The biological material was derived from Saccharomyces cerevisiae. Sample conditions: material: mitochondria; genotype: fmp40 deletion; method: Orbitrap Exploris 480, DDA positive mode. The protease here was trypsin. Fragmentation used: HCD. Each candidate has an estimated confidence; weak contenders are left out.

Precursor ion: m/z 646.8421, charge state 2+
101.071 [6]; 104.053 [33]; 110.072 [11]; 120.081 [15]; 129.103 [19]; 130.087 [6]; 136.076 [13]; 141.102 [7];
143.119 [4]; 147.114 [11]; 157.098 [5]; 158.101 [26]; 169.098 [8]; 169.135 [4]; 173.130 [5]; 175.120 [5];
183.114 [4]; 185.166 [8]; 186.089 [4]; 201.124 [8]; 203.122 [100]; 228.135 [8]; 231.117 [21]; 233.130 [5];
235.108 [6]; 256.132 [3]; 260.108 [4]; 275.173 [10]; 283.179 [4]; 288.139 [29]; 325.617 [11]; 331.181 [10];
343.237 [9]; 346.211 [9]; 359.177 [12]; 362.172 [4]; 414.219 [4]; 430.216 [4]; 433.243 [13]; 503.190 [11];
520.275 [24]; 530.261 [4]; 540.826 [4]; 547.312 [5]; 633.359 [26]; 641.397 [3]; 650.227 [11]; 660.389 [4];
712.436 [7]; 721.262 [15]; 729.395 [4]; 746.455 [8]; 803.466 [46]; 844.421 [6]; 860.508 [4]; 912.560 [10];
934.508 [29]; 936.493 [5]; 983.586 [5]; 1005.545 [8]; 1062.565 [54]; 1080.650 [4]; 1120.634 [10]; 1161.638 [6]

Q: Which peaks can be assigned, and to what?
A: {"203.122": "a2", "1062.565": "y12", "803.466": "y9", "104.053": "M immonium", "288.139": "b3", "934.508": "y10", "633.359": "y7", "520.275": "y6", "231.117": "b2", "129.103": "y1-H2O", "433.243": "y5", "359.177": "b4", "147.114": "y1", "331.181": "a4", "275.173": "y3", "346.211": "y4", "1005.545": "y11", "201.124": "y2-NH3", "228.135": "int(VGA)", "130.087": "y1-NH3", "1161.638": "y13", "157.098": "int(VG)", "260.108": "int(GAM)"}

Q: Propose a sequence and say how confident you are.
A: MVGAMGLLSSAGAK
Est. probability: 0.99

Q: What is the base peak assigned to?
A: The peak at m/z 203.122 is the ion a2, which here means the first 2 residues (MV), charge 1+, minus CO.